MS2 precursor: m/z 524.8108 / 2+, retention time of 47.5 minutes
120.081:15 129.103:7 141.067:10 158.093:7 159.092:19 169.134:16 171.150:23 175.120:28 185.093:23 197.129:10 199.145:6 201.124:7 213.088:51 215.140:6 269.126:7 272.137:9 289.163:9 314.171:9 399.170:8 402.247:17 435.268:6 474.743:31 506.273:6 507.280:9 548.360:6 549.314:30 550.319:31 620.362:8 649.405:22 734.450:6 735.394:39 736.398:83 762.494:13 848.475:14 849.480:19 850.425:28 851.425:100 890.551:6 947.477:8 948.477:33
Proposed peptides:
1. GTQITLFLR, confident, 99%
PTMs: none
Molecular formula: C48H81N13O13
Calculated monoisotopic mass: 1047.6077 Da
Matched intensity: 15%
Cleavages seen: 6 of 8
Neutral mass: 1047.607 Da
Residues the ladder does not order: G1-T2, F7-L8
Assignments: y1 = 175.12, y3 = 435.27, y4 = 548.36, y5 = 649.41, y6 = 762.49, y7 = 890.55, y1-NH3 = 158.09, b2-H2O = 141.07, b3-H2O = 269.13, immonium F = 120.08
Looks chimeric with: VPDWFLNR (2+), giving b2 = 197.13, y2 = 289.16, y3 = 402.25, y4 = 549.31, y5 = 735.39, y6 = 850.43, y7 = 947.48

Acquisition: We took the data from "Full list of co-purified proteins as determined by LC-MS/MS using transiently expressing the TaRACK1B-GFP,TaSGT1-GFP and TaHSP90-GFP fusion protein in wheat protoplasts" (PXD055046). The sample originates from Triticum aestivum. The peptides result from digestion with trypsin. Fragmented using HCD.